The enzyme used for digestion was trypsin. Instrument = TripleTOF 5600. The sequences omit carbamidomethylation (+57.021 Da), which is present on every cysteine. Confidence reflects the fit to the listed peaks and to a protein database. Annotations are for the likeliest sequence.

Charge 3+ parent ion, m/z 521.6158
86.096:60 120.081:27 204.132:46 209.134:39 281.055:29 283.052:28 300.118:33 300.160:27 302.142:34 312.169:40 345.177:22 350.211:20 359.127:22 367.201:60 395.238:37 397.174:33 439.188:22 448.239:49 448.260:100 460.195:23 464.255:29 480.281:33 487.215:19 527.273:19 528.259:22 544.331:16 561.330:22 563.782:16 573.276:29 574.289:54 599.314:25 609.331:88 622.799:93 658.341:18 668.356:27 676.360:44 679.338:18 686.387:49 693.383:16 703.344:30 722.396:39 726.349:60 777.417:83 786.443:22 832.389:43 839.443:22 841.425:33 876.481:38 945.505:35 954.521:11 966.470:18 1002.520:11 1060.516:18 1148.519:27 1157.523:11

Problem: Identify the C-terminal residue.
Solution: Residue: lysine (K).

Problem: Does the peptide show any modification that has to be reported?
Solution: Negative.

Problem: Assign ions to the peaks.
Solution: 204.132 (y2 +GK) | 367.201 (y3 +Y) | 480.281 (y4 +I) | 609.331 (y5 +E) | 722.396 (y6 +I) | 966.470 (y8 +DE) | 300.160 (b3 +EIG) | 841.425 (b8) | 954.521 (b9 +I) | 86.096 (L/I immonium)

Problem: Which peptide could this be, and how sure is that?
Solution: EIGLLADEIEIYGK
Conf.: 99%